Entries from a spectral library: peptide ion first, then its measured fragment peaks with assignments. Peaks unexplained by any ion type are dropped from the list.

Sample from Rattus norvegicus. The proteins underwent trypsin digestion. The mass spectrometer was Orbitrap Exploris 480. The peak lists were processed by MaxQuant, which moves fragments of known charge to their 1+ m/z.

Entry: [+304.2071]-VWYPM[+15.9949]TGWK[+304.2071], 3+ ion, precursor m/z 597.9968
136.075 468 imm. Y
159.091 275 imm. W
245.095 203 internal PM[+15.9949]
305.214 324 intact tag
310.690 56 y2-NH3++
376.287 107 a1
404.282 571 b1
451.319 999 y1
562.363 77 a2
590.361 704 b2
637.397 169 y2
694.421 414 y3
725.430 105 a3
753.423 579 b3
777.462 54 y4-H2O
795.467 261 y4
Chance of being right: 0.99

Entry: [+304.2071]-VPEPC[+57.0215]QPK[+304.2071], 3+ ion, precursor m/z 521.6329
199.108 16 internal PE-CO
209.091 22 internal PE-H2O
227.102 33 internal PE
230.095 138 internal PC[+57.0215]-CO
258.090 162 internal PC[+57.0215]
289.096 76 internal C[+57.0215]Q
305.214 135 intact tag
376.287 164 a1
386.149 123 internal PC[+57.0215]Q
404.282 939 b1
410.220 24 y4-NH3++
451.319 320 y1
458.747 19 y5-NH3++
548.372 999 y2
602.382 104 a3
630.377 830 b3
658.419 39 y3-H2O
659.403 77 y3-NH3
887.458 18 b5
Chance of being right: 0.99

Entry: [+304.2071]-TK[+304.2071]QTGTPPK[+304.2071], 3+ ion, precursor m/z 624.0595
305.214 72 intact tag
406.262 61 b1
451.319 260 y1
483.813 66 b3++
534.338 73 b4++
548.372 364 y2
645.425 999 y3
1124.686 74 b5
1197.741 288 a6
1225.737 479 b6
Chance of being right: 0.99